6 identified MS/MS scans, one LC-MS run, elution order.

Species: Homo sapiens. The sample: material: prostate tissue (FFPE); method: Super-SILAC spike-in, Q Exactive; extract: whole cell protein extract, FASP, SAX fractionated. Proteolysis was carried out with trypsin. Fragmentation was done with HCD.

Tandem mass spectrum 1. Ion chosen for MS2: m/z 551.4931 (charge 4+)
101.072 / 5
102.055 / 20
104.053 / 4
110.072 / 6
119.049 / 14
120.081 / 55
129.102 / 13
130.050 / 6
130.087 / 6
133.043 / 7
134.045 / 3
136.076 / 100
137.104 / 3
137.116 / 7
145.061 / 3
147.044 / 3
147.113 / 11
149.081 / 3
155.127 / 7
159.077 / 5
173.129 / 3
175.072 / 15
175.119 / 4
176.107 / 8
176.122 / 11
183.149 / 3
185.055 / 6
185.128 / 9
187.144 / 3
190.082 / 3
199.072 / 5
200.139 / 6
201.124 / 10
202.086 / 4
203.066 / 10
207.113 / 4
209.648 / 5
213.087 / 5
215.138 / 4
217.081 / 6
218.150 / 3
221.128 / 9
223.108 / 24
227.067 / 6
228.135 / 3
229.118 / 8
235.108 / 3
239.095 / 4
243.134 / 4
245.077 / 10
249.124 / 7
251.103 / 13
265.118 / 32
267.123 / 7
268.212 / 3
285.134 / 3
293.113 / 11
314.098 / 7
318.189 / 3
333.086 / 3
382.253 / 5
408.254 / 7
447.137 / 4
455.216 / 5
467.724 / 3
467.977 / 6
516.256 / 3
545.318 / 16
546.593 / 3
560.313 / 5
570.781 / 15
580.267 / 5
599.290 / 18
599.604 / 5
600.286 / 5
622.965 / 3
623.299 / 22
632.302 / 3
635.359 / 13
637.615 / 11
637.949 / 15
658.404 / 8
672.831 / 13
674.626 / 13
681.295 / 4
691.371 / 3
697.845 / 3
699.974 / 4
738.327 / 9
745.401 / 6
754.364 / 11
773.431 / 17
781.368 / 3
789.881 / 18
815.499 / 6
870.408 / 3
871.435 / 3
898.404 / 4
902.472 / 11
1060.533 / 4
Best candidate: YEN[+0.9840]GC[+57.0215]AYFHEEEREGLAK
Confidence: 90%
Runners-up: YENGC[+57.0215]AYFHEEEREGLAK selected as M+1 (5%)
The extra dalton could be deamidation or an isotope peak.
Modified residues: deamidation on N3 and carbamidomethylation on C5 | Mass error: +4.9 ppm | Measured neutral mass: 2201.943 Da
Fragment ions under the best match:
102.055 → imm(E)
110.072 → imm(H)
120.081 → imm(F)
129.102 → y1-H2O
130.087 → y1-NH3
133.043 → imm(C(cam))
136.076 → imm(Y)
147.113 → y1
200.139 → y2-H2O
201.124 → y2-NH3
218.150 → y2
265.118 → a2
293.113 → b2
333.086 → int(N[+0.9840]GC[+57.0215])
580.267 → y14^3
637.615 → y16^3
637.949 → y16^3 13C
672.831 → y11^2
754.364 → y12^2
781.368 → y13-NH3^2
789.881 → y13^2
898.404 → y15^2
1060.533 → y9

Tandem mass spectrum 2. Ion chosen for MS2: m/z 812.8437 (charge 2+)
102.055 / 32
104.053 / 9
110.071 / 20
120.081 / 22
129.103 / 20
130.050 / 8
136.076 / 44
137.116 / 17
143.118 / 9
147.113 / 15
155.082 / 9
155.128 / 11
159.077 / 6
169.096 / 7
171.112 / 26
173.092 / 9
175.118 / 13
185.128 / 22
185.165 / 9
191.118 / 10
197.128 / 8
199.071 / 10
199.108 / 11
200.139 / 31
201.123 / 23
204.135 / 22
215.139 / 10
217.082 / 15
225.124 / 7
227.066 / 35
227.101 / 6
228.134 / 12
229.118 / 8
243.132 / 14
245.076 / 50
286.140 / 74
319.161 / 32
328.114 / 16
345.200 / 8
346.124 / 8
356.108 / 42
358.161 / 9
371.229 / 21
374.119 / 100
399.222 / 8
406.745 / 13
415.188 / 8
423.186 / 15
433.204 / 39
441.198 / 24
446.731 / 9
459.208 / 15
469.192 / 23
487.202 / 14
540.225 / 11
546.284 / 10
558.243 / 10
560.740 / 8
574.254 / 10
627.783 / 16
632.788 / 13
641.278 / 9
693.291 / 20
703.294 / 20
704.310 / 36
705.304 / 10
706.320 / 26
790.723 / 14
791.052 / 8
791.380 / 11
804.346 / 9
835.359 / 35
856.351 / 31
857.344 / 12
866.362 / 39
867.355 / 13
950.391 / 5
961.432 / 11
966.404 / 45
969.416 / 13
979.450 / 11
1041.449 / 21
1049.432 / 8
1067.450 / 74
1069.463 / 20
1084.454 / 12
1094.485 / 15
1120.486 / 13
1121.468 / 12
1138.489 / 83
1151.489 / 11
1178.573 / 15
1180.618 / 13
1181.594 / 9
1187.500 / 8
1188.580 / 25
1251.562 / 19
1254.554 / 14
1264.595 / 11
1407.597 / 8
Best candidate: EDEIATMEC[+57.0215]INN[+0.9840]GK
Confidence: 99%
Modified residues: carbamidomethylation on C9 and deamidation on N12 | Mass error: -1.7 ppm | Protein's organism: Homo sapiens | Measured neutral mass: 1623.673 Da
Fragment ions:
102.055 → a1
104.053 → imm(M)
129.103 → y1-H2O
147.113 → y1
155.082 → int(AT-H2O)
173.092 → int(AT)
185.128 → int(IA)
200.139 → int(IN-CO)
204.135 → y2
215.139 → int(EI-CO)
217.082 → a2
225.124 → int(EI-H2O)
227.066 → b2-H2O
228.134 → int(IN)
243.132 → int(EI)
245.076 → b2
319.161 → y3
346.124 → a3
356.108 → b3-H2O
358.161 → int(DEI)
374.119 → b3
433.204 → y4
459.208 → a4
469.192 → b4-H2O
487.202 → b4
540.225 → b5-H2O
546.284 → y5
558.243 → b5
560.740 → y10-H2O^2
641.278 → b6-H2O
706.320 → y6
835.359 → y7
966.404 → y8
1049.432 → y9-H2O
1067.450 → y9
1120.486 → y10-H2O
1121.468 → y10-NH3
1138.489 → y10
1251.562 → y11

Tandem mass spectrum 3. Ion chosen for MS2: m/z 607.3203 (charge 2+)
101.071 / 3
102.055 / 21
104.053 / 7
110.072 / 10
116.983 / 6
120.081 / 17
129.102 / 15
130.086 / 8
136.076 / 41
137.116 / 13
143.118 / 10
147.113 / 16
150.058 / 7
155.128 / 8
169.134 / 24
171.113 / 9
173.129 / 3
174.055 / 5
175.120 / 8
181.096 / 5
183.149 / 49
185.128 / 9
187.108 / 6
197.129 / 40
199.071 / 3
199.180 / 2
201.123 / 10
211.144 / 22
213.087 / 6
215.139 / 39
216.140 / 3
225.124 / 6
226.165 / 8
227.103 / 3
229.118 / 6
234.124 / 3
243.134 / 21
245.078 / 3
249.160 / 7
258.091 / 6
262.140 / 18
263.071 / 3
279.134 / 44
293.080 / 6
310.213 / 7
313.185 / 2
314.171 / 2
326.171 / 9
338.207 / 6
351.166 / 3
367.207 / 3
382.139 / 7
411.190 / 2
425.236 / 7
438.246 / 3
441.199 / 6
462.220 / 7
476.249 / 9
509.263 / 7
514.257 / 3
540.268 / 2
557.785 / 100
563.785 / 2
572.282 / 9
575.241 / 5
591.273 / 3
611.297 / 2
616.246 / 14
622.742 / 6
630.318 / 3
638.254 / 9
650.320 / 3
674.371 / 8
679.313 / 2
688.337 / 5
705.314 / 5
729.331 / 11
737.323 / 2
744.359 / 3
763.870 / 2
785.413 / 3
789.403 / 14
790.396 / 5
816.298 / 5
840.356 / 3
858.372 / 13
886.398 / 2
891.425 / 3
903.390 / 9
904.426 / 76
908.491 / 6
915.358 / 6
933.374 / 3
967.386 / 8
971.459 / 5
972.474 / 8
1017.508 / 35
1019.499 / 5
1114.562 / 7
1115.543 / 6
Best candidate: VPIN[+0.9840]DVLAEDK
Confidence: 99%
Modified residues: deamidation on N4 | Mass error: +1.9 ppm | Protein's organism: Homo sapiens | Measured neutral mass: 1212.626 Da
Fragment ions:
102.055 → imm(E)
129.102 → y1-H2O
130.086 → y1-NH3
147.113 → y1
169.134 → a2
197.129 → b2
262.140 → y2
310.213 → b3
314.171 → int(LAE)
326.171 → int(PIN[+0.9840])
425.236 → b4
441.199 → int(PIN[+0.9840]D)
462.220 → y4
509.263 → y9^2
540.268 → b5
557.785 → y10^2
674.371 → y6
789.403 → y7
904.426 → y8
1017.508 → y9
1114.562 → y10

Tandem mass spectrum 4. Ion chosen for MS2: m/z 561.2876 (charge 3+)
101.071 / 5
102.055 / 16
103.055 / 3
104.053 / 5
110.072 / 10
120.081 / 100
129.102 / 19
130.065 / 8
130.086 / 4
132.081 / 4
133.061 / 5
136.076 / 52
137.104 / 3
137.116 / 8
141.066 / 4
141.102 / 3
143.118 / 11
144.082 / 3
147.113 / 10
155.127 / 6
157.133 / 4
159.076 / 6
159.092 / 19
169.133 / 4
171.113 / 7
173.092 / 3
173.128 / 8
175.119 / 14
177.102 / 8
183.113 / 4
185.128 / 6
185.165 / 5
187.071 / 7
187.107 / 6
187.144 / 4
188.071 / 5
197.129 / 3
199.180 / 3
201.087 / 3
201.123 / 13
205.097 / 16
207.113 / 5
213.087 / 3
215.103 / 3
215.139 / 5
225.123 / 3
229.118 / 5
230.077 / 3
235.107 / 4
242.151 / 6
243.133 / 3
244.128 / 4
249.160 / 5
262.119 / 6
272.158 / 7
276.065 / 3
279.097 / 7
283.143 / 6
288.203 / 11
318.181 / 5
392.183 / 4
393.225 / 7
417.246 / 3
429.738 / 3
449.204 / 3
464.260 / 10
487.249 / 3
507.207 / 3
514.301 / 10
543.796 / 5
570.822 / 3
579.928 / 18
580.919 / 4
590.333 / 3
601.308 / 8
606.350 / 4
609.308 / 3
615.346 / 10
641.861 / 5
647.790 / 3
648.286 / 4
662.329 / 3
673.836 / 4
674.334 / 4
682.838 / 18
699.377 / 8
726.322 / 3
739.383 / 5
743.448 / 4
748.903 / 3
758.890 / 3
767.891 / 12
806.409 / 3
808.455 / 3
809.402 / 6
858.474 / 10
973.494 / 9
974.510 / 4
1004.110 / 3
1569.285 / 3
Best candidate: FGIYDIDN[+0.9840]KTPELR
Confidence: 99%
Modified residues: deamidation on N8 | Mass error: +3.0 ppm | Protein's organism: Homo sapiens | Measured neutral mass: 1680.841 Da
Fragment ions:
102.055 → imm(E)
120.081 → imm(F)
136.076 → imm(Y)
143.118 → int(GI-CO)
171.113 → int(GI)
175.119 → y1
177.102 → a2
201.123 → int(DI-CO)
205.097 → b2
215.139 → int(EL-CO)
225.123 → int(EL-H2O)
229.118 → int(DI)
243.133 → int(EL)
244.128 → int(N[+0.9840]K)
279.097 → int(YD)
288.203 → y2
318.181 → b3
392.183 → int(IYD)
417.246 → y3
429.738 → y7^2
449.204 → int(GIYD)
487.249 → y8^2
507.207 → int(YDID)
514.301 → y4
543.796 → y9^2
601.308 → y10^2
615.346 → y5
673.836 → y11-H2O^2
674.334 → y11-H2O^2 13C
682.838 → y11^2
739.383 → y12^2
743.448 → y6
758.890 → y13-H2O^2
767.891 → y13^2
858.474 → y7
973.494 → y8

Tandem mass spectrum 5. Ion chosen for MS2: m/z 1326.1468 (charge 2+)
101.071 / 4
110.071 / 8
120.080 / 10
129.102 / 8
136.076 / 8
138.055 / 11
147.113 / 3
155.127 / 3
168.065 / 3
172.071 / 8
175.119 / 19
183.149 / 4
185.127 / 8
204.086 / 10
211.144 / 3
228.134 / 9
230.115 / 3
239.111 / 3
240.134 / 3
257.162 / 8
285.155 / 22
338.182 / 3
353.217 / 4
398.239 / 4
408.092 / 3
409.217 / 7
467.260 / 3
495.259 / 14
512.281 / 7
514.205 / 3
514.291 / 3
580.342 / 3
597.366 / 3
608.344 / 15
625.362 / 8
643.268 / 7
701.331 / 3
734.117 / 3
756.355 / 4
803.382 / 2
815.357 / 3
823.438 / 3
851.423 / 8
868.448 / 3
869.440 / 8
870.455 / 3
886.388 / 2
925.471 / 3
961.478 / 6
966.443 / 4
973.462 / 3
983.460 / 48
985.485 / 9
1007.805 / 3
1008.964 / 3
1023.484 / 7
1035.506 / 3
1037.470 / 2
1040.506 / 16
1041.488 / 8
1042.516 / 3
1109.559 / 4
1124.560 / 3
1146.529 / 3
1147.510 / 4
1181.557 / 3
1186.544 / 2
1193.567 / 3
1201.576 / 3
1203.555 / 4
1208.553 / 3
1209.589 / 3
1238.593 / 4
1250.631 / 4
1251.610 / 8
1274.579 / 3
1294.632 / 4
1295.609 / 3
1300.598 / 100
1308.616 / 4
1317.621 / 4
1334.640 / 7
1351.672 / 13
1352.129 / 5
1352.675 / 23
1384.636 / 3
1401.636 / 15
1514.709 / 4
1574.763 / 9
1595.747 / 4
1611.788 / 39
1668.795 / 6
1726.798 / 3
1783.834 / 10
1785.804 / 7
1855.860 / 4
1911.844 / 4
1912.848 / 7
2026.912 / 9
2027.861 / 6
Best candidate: GNILNLN[+0.9840]GAGDPLTPGYPANEYAYR
Confidence: 99%
Modified residues: deamidation on N7 | Mass error: +4.8 ppm | Protein's organism: Homo sapiens | Measured neutral mass: 2650.279 Da
Fragment ions:
136.076 → imm(Y)
172.071 → b2
175.119 → y1
183.149 → int(PL-CO)
211.144 → int(PL)
228.134 → int(NI)
257.162 → a3
285.155 → b3
338.182 → y2
398.239 → b4
409.217 → y3
495.259 → b5-NH3
512.281 → b5
597.366 → a6
608.344 → b6-NH3
625.362 → b6
701.331 → y5
815.357 → y6
851.423 → b9-NH3
868.448 → b9
886.388 → y7
925.471 → b10
966.443 → y8-NH3
983.460 → y8
1023.484 → b11-NH3
1040.506 → b11
1146.529 → y9
1203.555 → y10
1250.631 → b13
1300.598 → y11
1317.621 → parent-NH3^2
1334.640 → b14-NH3
1351.672 → b14
1384.636 → y12-NH3
1401.636 → y12
1514.709 → y13
1611.788 → y14
1668.795 → b17
1726.798 → y15
1783.834 → y16
2026.912 → y19

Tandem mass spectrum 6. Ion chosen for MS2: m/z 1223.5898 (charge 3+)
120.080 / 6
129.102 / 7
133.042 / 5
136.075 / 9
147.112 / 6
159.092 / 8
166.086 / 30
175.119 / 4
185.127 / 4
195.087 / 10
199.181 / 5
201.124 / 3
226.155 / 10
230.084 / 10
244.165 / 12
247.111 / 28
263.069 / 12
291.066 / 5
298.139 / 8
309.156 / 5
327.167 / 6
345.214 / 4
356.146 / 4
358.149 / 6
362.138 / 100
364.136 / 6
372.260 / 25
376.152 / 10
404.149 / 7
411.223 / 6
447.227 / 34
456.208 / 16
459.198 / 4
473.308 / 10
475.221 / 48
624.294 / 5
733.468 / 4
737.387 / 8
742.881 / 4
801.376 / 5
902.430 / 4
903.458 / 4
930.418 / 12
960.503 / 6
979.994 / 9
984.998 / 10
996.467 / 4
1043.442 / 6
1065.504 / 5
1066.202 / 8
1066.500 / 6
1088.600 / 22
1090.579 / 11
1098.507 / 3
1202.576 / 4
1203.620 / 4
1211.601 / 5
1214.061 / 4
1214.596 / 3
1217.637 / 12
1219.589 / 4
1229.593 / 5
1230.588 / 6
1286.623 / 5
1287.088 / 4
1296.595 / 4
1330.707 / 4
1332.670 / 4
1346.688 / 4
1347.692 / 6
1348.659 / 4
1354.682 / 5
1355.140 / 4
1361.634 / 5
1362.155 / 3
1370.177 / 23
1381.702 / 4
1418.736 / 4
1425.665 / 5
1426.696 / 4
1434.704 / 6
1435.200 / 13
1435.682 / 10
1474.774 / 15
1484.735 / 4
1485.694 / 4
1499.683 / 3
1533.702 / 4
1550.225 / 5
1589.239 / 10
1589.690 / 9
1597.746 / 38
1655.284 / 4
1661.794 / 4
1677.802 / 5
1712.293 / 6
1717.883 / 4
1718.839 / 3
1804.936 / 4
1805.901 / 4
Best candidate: VM[+15.9949]DLPTQEPALGTTC[+57.0215]YASGWGSIEPEEFLTPKK
Confidence: 95%
Modified residues: oxidation on M2 and carbamidomethylation on C15 | Mass error: +1.4 ppm | Protein's organism: Homo sapiens | Measured neutral mass: 3667.748 Da
Fragment ions:
120.080 → imm(F)
129.102 → y1-H2O
133.042 → imm(C(cam))
136.075 → imm(Y)
147.112 → y1
159.092 → imm(W)
185.127 → int(AL)
201.124 → int(SI)
226.155 → int(PK)
247.111 → b2
263.069 → int(M[+15.9949]D)
298.139 → b3-CH4SO
309.156 → int(PTQ-H2O)
327.167 → int(PTQ)
356.146 → int(EPE)
362.138 → b3
372.260 → y3
376.152 → int(M[+15.9949]DL)
411.223 → b4-CH4SO
447.227 → a4
456.208 → int(PTQE)
473.308 → y4
475.221 → b4
624.294 → int(PTQEPA)
733.468 → y6
737.387 → b7-CH4SO
801.376 → b7
902.430 → a8
930.418 → b8
1088.600 → y9
1098.507 → b10
1211.601 → b11
1217.637 → y10
1229.593 → y22^2
1330.707 → y11
1361.634 → y25-NH3^2
1370.177 → y25^2
1425.665 → y26-H2O^2
1434.704 → y26^2
1435.200 → y26^2 13C
1474.774 → y13
1589.239 → y29-NH3^2
1597.746 → y29^2
1717.883 → y15
1804.936 → y16